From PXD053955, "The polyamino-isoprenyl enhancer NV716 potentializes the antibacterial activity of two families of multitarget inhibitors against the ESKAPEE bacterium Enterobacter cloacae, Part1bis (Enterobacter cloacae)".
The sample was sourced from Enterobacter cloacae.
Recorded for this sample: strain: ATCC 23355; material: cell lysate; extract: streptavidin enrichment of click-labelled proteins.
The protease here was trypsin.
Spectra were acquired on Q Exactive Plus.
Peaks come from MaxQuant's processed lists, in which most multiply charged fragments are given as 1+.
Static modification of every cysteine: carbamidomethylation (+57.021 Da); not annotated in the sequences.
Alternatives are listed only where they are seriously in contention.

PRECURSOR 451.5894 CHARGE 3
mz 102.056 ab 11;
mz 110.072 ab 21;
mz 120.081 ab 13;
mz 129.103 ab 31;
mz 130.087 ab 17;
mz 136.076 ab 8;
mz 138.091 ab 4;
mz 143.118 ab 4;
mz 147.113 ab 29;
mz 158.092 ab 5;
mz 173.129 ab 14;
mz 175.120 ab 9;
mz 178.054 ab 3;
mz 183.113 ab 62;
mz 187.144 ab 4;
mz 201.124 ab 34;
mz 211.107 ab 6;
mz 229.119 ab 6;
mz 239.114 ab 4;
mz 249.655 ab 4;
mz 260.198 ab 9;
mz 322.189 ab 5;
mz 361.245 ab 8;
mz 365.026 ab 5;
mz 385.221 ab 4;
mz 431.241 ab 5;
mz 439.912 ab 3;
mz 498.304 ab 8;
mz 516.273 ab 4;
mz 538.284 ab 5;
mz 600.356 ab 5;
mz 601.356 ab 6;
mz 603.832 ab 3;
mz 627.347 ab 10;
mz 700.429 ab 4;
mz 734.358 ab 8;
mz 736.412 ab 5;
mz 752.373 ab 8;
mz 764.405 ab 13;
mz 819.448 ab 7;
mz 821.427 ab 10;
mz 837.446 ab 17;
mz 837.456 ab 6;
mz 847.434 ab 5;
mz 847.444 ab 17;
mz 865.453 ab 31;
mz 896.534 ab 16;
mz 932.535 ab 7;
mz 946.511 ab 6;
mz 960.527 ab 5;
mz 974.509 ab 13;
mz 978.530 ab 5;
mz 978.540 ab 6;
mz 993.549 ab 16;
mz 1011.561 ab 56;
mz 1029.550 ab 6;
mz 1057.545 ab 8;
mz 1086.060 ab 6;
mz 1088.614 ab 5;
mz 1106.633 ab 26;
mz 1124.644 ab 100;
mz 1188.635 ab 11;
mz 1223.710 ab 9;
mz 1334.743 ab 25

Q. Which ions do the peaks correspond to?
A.
ion	m/z
y1+ +K	147.113
y2+ +L	260.198
y3+ +T	361.245
y4+ +H	498.304
y4++	249.655
y5+ +E	627.347
y7+ +RL	896.534
y8+ +D	1011.561
y9+ +I	1124.644
y10+ +V	1223.710
b2+ +EV	229.119
b10++	603.832
y1-H2O+	129.103
y1-NH3+	130.087
y8-H2O+	993.549
y9-H2O+	1106.633
b2-H2O+	211.107
b7-H2O+	837.446
b8-H2O+	974.509
b9-H2O++	538.284
b10-H2O+	1188.635
a1+	102.056
a2+	201.124
HT internal	239.114
IDR internal	385.221
Imm-H	110.072

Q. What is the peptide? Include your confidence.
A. EVIDRLEHTLK (prob. 0.99)

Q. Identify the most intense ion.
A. It is y9+ at m/z 1124.644: the last 9 residues (IDRLEHTLK), charge 1+.